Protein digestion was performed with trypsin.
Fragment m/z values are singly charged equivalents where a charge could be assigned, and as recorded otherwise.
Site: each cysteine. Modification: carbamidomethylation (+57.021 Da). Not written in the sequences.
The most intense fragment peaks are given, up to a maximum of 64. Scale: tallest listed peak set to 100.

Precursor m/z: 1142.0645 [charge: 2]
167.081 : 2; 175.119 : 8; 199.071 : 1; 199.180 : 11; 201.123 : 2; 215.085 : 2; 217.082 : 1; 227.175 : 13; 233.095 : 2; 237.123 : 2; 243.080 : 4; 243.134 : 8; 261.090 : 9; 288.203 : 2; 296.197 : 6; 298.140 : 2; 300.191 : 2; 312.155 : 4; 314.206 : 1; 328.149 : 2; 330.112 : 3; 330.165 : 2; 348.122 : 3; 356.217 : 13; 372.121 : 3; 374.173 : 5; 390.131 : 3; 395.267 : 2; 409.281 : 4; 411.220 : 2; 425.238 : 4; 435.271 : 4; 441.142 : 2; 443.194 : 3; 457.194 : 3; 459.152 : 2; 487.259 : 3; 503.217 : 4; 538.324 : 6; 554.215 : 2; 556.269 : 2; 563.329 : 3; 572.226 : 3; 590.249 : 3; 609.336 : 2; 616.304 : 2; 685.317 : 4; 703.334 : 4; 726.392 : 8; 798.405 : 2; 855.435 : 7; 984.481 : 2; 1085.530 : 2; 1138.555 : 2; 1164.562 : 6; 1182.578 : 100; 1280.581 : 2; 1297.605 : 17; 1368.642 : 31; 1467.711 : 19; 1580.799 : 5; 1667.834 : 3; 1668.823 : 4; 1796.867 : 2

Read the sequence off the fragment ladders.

Neutral mass 2282.114 Da (precursor m/z 1142.0645, 2+).

y series, read from the C-terminus, starting from water plus a proton (19.018):
y1 175.119: +156.101 = R
y2 288.203: +113.084 = L/I
y3 435.271: +147.068 = F
y4 563.329: +128.058 = Q
y5 726.392: +163.063 = Y
y6 855.435: +129.043 = E
y7 984.481: +129.046 = E
y8 1085.530: +101.049 = T
y9 1182.578: +97.048 = P
y10 1297.605: +115.027 = D
y11 1368.642: +71.037 = A
y12 1467.711: +99.069 = V
y13 1580.799: +113.088 = L/I
y14 1667.834: +87.035 = S
y15 1796.867: +129.033 = E
Subtracting the last y ion from MH+: 486.25 = an unread stretch

Reading from the N-terminal end, the b series starts at a proton (1.007):
b2 227.175: +226.168 = tentatively L/I + L/I
b3 356.217: +129.042 = E
b4 487.259: +131.042 = M
b5 616.304: +129.045 = E
b6 703.334: +87.030 = S

These singly charged ions give only part of the sequence: {226.168}EMESLVADPTEEYQFLR. L = Leu or Ile.

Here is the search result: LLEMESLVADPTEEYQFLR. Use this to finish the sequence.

- LL: calculated 226.168, observed 226.168
Total: 2282.114 Da calculated, 2282.114 Da from the precursor.

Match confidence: 0.99
Peak labels: y1 175.119 | int(ES-H2O) 199.071 | a2 199.180 | int(SL) 201.123 | int(ES) 217.082 | b2 227.175 | int(EM-CO) 233.095 | int(EM-H2O) 243.080 | int(LE) 243.134 | int(EM) 261.090 | y2 288.203 | int(SLV) 300.191 | int(ESL-H2O) 312.155 | int(PTE) 328.149 | int(MES-H2O) 330.112 | int(ESL) 330.165 | int(MES) 348.122 | b3 356.217 | int(EME-H2O) 372.121 | int(LEM) 374.173 | int(EME) 390.131 | y3 435.271 | int(PTEE) 457.194 | b4 487.259 | int(LEME) 503.217 | y4 563.329 | b5 616.304 | b6-H2O 685.317 | b6 703.334 | y5 726.392 | b7-H2O 798.405 | y6 855.435 | y7 984.481 | y8 1085.530 | y9-H2O 1164.562 | y9 1182.578 | y10-NH3 1280.581 | y10 1297.605 | y11 1368.642 | y12 1467.711 | y13 1580.799 | y14 1667.834 | y14 isotope 1668.823 | y15 1796.867